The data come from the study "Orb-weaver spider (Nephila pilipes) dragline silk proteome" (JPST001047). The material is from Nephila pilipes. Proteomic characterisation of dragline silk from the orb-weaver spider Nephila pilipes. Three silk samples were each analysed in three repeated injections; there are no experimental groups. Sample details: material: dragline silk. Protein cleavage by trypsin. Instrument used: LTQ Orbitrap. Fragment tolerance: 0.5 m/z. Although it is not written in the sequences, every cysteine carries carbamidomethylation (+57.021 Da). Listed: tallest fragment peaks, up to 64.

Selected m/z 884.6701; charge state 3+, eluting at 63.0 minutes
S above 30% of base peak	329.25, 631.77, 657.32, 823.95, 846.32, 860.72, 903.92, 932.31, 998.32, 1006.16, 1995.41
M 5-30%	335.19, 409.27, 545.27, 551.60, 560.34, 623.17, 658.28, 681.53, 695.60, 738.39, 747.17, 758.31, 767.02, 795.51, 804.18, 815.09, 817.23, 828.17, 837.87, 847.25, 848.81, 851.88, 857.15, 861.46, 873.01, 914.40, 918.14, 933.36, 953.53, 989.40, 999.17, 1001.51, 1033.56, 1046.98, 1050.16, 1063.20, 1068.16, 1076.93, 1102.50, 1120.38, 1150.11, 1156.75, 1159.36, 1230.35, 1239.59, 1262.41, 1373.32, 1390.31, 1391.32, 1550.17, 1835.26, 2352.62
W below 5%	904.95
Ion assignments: y(2) +CR (335.19), y(4) +PQ (560.34), y(5) +P (657.32), y(5)²⁺ (329.25), y(6) +C (817.23), y(6)²⁺ (409.27), y(7) +D (932.31), y(9) +GI (1102.50), y(9)²⁺ (551.60), y(10) +C (1262.41), y(10)²⁺ (631.77), y(11)²⁺ +V (681.53), y(12)²⁺ +N (738.39), y(13)²⁺ +G (767.02), y(15)²⁺ +GG (823.95), y(16)²⁺ +C (903.92), y(17)²⁺ +V (953.53), y(18)²⁺ +C (1033.56), y(19)²⁺ +S (1076.93), y(20)²⁺ +C (1156.75), b(7) (747.17), b(8) +V (846.32), b(9) +C (1006.16), b(10) +G (1063.20), b(11) +G (1120.38), b(14) +GNV (1390.31), b(14)²⁺ (695.60), b(16)²⁺ +CG (804.18), b(17)²⁺ +I (860.72), b(18)²⁺ +D (918.14), b(19) +C (1995.41), b(19)²⁺ (998.32), b(20)²⁺ +P (1046.98), b(23)²⁺ +PQC (1239.59), y(7)-H2O (914.40), b(8)-H2O (828.17), b(14)-NH3 (1373.32), b(17)-H2O²⁺ (851.88), b(19)-H2O²⁺ (989.40), b(23)-H2O²⁺ (1230.35), y(14)²⁺ or b(16)-H2O²⁺ (795.51), y(15)-H2O²⁺ or y(15)-NH3²⁺ (815.09), b(22)²⁺ or b(12)-H2O (1159.36), y(5) M+1 (658.28), b(8) M+1 (847.25), y(7) M+1 (933.36), b(14) M+1 (1391.32)
Assignment: N(-nh3)GGQCSCVCGGGNVCGIDCPPQCR, probability 45%; alternatively NGGQ(-nh3)CSCVCGGGNVCGIDCPPQCR, probability 25%; alternatively something else, probability 30%
The peaks do not settle the modification site.